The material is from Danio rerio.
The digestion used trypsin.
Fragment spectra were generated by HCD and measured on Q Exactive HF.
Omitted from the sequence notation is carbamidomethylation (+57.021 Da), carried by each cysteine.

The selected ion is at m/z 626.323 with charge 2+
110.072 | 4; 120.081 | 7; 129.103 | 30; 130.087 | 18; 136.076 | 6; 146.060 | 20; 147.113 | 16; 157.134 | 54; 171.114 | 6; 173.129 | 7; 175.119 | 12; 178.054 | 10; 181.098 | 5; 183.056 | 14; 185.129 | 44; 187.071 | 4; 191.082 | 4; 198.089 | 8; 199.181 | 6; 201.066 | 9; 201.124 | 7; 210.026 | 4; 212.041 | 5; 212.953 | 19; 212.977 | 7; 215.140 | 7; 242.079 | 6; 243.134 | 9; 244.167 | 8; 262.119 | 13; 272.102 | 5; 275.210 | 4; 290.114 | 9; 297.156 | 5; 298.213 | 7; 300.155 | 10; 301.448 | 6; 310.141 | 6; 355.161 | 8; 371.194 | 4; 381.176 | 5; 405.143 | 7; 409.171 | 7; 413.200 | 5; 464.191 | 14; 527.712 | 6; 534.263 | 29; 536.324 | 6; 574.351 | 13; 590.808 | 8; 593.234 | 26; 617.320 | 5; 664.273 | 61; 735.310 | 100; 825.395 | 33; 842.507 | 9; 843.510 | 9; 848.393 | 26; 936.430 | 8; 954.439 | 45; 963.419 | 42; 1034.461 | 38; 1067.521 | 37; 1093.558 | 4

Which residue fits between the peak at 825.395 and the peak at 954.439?
Gap of 129.044 observed, consistent with residue mass 129.043 for glutamate (E).

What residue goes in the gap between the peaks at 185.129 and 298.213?
A difference of 113.084 is observed; it matches leucine or isoleucine (L/I), residue mass 113.084.

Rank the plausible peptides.
ALLECENFKK
Confidence: secure

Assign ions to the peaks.
| m/z | ion |
|---|---|
| 157.134 | a2 |
| 954.439 | y7 |
| 185.129 | b2 |
| 1067.521 | y8 |
| 825.395 | y6 |
| 129.103 | y1-H2O |
| 534.263 | y8 2+ |
| 130.087 | y1-NH3 |
| 147.113 | y1 |
| 590.808 | y9 2+ |
| 936.430 | y7-H2O |
| 298.213 | b3 |
| 120.081 | Imm-F |
| 536.324 | y4 |
| 617.320 | p-H2O 2+ |
| 413.200 | y6 2+ |
| 275.210 | y2 |

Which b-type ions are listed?
b2 and b3.

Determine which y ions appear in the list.
y1, y2, y4, y6, y7, y8 and y9.